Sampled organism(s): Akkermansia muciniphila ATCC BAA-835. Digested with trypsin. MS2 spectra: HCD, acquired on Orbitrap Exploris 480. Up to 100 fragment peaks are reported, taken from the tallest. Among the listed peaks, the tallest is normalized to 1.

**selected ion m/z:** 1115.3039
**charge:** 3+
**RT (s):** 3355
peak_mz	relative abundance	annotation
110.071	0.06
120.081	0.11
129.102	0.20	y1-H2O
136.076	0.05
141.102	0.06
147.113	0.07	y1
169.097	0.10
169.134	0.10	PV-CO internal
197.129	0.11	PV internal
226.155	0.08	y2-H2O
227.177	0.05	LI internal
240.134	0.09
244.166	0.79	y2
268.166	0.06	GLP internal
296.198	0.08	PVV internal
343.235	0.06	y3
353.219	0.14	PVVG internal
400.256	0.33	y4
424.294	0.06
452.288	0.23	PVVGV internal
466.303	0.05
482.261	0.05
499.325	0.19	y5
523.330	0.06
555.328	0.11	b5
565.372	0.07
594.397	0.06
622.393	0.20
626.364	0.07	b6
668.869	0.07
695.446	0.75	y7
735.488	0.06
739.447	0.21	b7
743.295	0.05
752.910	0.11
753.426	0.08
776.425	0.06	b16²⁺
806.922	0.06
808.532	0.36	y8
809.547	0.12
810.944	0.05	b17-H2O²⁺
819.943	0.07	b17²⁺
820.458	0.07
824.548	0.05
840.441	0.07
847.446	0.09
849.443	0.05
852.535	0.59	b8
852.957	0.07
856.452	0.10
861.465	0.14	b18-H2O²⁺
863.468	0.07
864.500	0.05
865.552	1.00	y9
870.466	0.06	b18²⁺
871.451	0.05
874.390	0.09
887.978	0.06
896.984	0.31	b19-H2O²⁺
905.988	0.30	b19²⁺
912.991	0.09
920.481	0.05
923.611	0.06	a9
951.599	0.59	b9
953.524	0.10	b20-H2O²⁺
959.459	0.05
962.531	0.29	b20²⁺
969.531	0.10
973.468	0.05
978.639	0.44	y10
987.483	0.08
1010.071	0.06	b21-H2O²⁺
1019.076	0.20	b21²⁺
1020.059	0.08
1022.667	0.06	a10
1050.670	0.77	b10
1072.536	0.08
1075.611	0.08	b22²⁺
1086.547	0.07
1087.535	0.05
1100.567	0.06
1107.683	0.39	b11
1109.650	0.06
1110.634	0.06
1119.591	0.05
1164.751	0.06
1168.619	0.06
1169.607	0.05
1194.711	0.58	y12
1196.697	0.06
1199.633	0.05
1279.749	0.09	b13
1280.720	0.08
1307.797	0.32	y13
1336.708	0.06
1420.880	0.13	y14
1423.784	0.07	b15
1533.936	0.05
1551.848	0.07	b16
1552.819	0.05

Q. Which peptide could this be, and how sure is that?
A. RLGLDALIVVGGDGSQSTALLLSEIGLPVVGVPK, probability 90%

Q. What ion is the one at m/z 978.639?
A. Ion: y10. m/z: 978.639. Corresponds to the last 10 residues (IGLPVVGVPK), charge 1+.

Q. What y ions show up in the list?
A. y1, y2, y3, y4, y5, y7, y8, y9, y10, y12, y13 and y14.

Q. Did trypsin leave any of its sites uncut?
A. 1, located after R1.

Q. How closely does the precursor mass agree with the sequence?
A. The m/z calculates to 1115.3115, so the error is -6.8 ppm.